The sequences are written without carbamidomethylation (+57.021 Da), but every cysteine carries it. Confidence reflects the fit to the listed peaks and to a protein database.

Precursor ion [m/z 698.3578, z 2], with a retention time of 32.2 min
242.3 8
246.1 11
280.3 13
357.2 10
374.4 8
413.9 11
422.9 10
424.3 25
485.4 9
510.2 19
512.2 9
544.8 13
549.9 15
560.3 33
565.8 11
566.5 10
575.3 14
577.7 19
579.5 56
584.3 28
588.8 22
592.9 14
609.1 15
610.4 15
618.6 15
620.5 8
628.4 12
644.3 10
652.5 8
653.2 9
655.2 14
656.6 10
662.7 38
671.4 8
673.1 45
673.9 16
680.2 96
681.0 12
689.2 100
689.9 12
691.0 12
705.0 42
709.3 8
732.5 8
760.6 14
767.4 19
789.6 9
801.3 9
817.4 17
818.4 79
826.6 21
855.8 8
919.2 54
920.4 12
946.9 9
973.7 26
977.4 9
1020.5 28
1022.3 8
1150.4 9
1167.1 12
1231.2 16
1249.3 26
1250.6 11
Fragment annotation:
* 246.1 = y2+
* 705.0 = y6+
* 818.4 = y7+
* 919.2 = y8+
* 1020.5 = y9+
* 584.3 = y10++
* 1022.3 = b9+
* 1150.4 = b10+
* 1249.3 = b11+
* 560.3 = b5-H2O+
* 673.1 = b6-H2O+
* 689.2 = parent-H2O++
Ranked matches:
- LDFTTLSN(+0.98)EQVK - fairly confident
Mods: deamidation on N8; Error: +5.8 ppm; Species: Lactiplantibacillus plantarum

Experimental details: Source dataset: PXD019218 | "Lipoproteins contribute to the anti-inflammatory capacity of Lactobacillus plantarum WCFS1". Biological source: Lactiplantibacillus plantarum WCFS1. Lactobacillus plantarum WCFS1 wild type and its lgt (prolipoprotein diacylglyceryl transferase) deletion mutant were compared by proteomics of culture supernatant proteins. The aim was to see how loss of lipoprotein acylation changes the secreted proteins, including release of lipoproteins. Recorded for this sample: strain: WCFS1; material: culture supernatant proteins; medium: chemically defined medium; extract: TCA precipitation, SDS-PAGE gel slices; genotype: lgt deletion mutant; fraction: gel slice 1. Enzymatic digestion was performed using trypsin. Acquisition details: instrument LTQ Orbitrap, fragmentation CID. Low-resolution MS/MS; allow 0.5 m/z on fragment masses.